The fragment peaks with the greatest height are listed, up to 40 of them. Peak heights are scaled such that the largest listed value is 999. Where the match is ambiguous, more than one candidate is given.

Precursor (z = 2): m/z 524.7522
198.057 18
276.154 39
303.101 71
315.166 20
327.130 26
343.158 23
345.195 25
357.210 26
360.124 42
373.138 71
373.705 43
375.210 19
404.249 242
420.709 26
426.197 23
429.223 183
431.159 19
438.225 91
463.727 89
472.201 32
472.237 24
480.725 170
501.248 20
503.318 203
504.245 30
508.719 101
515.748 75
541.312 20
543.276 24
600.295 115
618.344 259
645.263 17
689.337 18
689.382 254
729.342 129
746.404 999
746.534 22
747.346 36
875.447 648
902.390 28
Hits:
  [+42.0106]-MEGADVKEK: almost certain
Modifications: acetylation on the N-terminus; Calculated monoisotopic mass: 1047.4907 Da; Error: -0.8 ppm; Backbone bonds with an ion: 8 of 8; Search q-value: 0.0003; Protein's organism: Sus scrofa; Residues whose order the peaks leave open: none
Peaks accounted for:
198.057 18 ?
276.154 39 y2
303.101 71 b2
315.166 20 ?
327.130 26 ?
343.158 23 int GADV
345.195 25 y6^2
357.210 26 int VKE
360.124 42 b3
373.138 71 int EGAD
373.705 43 y7^2
375.210 19 ?
404.249 242 y3
420.709 26 ?
426.197 23 ?
429.223 183 y8-18^2
431.159 19 b4
438.225 91 y8^2
463.727 89 ?
472.201 32 ?
472.237 24 int DVKE
480.725 170 ?
501.248 20 ?
503.318 203 y4
504.245 30 ?
508.719 101 ?
515.748 75 p-18^2
541.312 20 ?
543.276 24 ?
600.295 115 ?
618.344 259 y5
645.263 17 ?
689.337 18 ?
689.382 254 y6
729.342 129 ?
746.404 999 y7
746.534 22 ?
747.346 36 ?
875.447 648 y8
902.390 28 b8

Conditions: Taxon: Sus scrofa domesticus. Sample details: strain: WSL (wild boar lung cell line); material: cells; genotype: overexpression of ASFV pI73R-GFP. Digest: trypsin. MS/MS acquired on timsTOF Pro.